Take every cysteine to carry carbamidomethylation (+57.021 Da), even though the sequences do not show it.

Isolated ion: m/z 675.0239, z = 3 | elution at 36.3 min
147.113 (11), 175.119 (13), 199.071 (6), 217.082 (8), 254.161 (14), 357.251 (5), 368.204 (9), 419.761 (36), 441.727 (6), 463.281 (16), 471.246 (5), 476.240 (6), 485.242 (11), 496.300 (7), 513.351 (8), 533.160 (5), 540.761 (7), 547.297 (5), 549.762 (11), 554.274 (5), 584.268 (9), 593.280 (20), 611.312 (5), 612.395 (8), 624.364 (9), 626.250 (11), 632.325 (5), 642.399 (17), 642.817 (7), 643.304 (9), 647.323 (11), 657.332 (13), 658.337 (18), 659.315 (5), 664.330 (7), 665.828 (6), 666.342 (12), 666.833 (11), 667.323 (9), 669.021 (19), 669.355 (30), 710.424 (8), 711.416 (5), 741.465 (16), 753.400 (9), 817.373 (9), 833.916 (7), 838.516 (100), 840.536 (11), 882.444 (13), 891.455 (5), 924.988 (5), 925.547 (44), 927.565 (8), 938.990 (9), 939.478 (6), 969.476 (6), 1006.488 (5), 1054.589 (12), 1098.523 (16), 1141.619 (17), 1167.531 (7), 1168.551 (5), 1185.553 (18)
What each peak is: y1 (147.113), internal ES-H2O (199.071), internal ES (217.082), b2 (254.161), y3 (357.251), b3 (368.204), y7^2 (419.761), b7^2 (441.727), y8^2 (463.281), b8-H2O^2 (476.240), b8^2 (485.242), b4 (496.300), y4 (513.351), b9-H2O^2 (540.761), b9^2 (549.762), b10-H2O^2 (584.268), b10^2 (593.280), b5 (624.364), y5 (642.399), prec-H2O^3 (669.021), prec-NH3^3 (669.355), y6 (741.465), b6 (753.400), b14^2 (833.916), y7 (838.516), b7 (882.444), y16-H2O^2 (924.988), y8 (925.547), b16^2 (938.990), b8 (969.476), y9 (1054.589), b9 (1098.523), y10 (1141.619), b10-H2O (1167.531), b10 (1185.553)
Plausible peptides:
  RPNKQEESESPVERPLK (prob. 99%)
Chemical formula: C85H143N27O30
Monoisotopic mass: 2022.0494 Da
Precursor mass error: +0.2 ppm
Backbone bonds with an ion: 14 of 16
Neutral mass: 2022.050 Da
Order taken from the database: R1-P2, P15-L16

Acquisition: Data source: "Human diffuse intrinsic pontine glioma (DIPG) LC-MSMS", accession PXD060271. organism=Homo sapiens. Protein digestion was performed with trypsin. The peptide ions were fragmented by HCD; the mass spectrometer was Q Exactive HF.